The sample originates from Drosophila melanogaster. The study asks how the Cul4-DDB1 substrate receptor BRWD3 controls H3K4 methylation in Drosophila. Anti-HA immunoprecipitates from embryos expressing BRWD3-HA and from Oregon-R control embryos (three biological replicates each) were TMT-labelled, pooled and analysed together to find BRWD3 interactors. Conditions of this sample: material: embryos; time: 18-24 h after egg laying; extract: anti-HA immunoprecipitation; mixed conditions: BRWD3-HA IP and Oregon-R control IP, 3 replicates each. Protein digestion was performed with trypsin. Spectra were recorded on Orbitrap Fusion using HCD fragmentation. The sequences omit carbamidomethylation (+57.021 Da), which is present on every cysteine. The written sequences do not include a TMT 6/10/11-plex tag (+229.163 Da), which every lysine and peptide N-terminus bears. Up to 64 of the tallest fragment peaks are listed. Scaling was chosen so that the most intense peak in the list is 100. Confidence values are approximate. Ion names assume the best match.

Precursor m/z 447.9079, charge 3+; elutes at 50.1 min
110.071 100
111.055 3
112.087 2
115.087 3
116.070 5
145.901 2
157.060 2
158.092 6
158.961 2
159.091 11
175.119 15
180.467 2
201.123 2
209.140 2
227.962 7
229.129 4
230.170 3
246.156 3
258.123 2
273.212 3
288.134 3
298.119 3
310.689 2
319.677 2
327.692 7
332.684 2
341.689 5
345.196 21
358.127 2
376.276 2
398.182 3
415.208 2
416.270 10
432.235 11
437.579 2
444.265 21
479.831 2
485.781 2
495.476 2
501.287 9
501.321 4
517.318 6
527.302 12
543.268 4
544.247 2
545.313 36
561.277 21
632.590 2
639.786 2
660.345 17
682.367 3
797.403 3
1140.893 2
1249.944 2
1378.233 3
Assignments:
mz,ion
110.071,immonium H
545.313,b3
561.277,y4
444.265,b2
345.196,b1
660.345,y5
175.119,y1
527.302,b3-H2O
432.235,y3
159.091,immonium W
416.270,a2
158.092,y1-NH3
517.318,a3
341.689,b4 2+
229.129,y2-NH3
543.268,y4-H2O
230.170,tag ion
246.156,y2
797.403,y6
682.367,b4
415.208,y3-NH3
258.123,internal-WA
332.684,b4-H2O 2+
112.087,immonium R-NH3
201.123,internal-VT
544.247,y4-NH3
Best candidate: DVTHVEWAR [firm]
Modifications: only the fixed ones | Chemical formula: C57[13C]4H93N16[15N]O17 | Mass error: -1.6 ppm | Cleavages seen: 8 of 8 | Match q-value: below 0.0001 | Stretches of unproven order: none